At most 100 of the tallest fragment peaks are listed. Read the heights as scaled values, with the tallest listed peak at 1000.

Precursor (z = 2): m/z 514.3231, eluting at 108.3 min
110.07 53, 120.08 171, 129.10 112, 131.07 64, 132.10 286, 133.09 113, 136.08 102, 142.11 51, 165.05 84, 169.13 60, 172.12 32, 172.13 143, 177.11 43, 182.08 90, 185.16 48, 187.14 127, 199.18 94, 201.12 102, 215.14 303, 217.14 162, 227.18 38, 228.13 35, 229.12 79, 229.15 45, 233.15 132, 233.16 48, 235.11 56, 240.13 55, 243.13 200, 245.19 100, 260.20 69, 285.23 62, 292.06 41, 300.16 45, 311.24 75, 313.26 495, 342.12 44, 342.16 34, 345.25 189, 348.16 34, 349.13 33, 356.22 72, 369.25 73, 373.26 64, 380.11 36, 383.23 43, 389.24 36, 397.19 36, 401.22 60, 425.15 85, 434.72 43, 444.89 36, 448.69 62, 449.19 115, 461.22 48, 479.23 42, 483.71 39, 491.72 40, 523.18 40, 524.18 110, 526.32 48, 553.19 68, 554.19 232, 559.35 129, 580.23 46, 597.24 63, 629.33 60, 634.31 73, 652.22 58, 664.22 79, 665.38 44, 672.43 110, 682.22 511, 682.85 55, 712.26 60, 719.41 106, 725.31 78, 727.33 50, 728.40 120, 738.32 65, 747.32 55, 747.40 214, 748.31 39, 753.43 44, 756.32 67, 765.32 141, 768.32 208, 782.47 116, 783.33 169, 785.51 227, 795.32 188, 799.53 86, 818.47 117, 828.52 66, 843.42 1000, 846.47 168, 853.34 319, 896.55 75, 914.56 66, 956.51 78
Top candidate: LEILGLEKI
How sure: 45%
Lower-ranked matches: LELLGLEKL 45%; LELLEGKIL 10%
Precursor neutral mass: 1026.632 Da
Explained peaks under the best match: 132.10 [y1], 260.20 [y2], 389.24 [y3], 559.35 [y5], 672.43 [y6], 785.51 [y7], 914.56 [y8], 243.13 [b2], 356.22 [b3], 526.32 [b5], 896.55 [b8], 215.14 [a2]

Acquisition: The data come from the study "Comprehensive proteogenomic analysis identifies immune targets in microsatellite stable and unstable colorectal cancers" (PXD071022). Sample species: Homo sapiens. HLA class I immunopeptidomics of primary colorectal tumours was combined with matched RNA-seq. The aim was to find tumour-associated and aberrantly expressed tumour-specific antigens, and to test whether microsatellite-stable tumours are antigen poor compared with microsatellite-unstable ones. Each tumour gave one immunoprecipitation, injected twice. Conditions of this sample: material: primary tumor tissue (colon); clinical group: colorectal adenocarcinoma; extract: HLA class I peptides (W6/32 immunoprecipitation). Protease: none. The measurements were made on Orbitrap Ascend.